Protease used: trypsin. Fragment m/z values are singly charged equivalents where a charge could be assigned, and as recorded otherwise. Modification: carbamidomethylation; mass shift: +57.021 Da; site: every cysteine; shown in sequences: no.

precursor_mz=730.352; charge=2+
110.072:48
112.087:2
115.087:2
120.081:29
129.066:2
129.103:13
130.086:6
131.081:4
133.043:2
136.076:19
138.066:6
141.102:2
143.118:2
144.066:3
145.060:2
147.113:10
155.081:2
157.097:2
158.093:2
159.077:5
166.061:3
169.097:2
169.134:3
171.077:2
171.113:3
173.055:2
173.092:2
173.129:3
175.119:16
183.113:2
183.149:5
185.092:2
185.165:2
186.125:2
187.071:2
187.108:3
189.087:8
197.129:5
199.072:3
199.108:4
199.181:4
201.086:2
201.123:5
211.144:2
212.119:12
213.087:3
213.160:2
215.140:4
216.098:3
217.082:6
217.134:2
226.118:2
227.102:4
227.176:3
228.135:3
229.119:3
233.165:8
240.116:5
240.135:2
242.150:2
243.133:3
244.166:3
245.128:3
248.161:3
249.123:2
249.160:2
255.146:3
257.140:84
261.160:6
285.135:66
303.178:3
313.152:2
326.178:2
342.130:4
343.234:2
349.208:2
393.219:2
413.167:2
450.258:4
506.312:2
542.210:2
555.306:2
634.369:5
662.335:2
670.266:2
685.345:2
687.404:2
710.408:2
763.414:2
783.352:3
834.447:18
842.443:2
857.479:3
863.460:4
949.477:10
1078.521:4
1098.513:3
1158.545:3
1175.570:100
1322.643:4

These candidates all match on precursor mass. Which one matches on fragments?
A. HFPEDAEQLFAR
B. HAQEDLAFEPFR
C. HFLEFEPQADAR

Selected: A, HFPEDAEQLFAR.

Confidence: 99%
What each peak is:
110.072	imm H
112.087	imm R-NH3
120.081	imm F
158.093	y1-NH3
159.077	internal-DA-CO
173.092	internal-AE-CO
175.119	y1
187.071	internal-DA
199.108	internal-PE-CO
201.086	internal-AE
217.134	internal-FP-CO
227.102	internal-PE
233.165	internal-LF-CO
242.150	internal-QL
245.128	internal-FP
257.140	a2
261.160	internal-LF
285.135	b2
342.130	internal-PED
413.167	internal-PEDA
506.312	y4
542.210	internal-PEDAE
634.369	y5
670.266	internal-PEDAEQ
763.414	y6
834.447	y7
949.477	y8
1078.521	y9
1158.545	y10-NH3
1175.570	y10
1322.643	y11